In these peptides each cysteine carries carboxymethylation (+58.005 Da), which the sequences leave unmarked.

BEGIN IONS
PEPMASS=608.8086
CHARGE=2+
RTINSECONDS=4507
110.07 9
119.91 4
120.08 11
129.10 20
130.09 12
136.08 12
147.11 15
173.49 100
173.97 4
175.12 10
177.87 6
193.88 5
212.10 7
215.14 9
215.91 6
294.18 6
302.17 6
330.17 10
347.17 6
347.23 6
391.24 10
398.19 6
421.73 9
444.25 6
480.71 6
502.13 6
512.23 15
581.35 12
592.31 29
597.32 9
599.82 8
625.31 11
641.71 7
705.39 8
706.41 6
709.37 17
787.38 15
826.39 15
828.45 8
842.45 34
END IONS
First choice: GGPYHIGGSPFK [99%]
PTMs: none
Formula: C57H81N15O15
Theoretical neutral mass: 1215.6037 Da
Precursor mass error: -0.8 ppm
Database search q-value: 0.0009
Protein's organism: Homo sapiens
Residues whose order the peaks leave open: G1-P3, G7-S9
Marked peaks: 110.07 [H immonium], 120.08 [F immonium], 129.10 [y1-H2O], 130.09 [y1-NH3], 136.08 [Y immonium], 147.11 [y1], 212.10 [b3], 294.18 [y2], 391.24 [y3], 421.73 [y8++], 512.23 [b5], 592.31 [y6], 597.32 [a6], 625.31 [b6], 705.39 [y7], 826.39 [b9], 842.45 [y8]

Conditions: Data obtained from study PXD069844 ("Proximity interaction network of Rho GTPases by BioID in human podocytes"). The sample is from Homo sapiens. Experimental condition: material: immortalized podocytes, streptavidin pulldown. The protease here was trypsin. Mass spectrometer used: Orbitrap Fusion.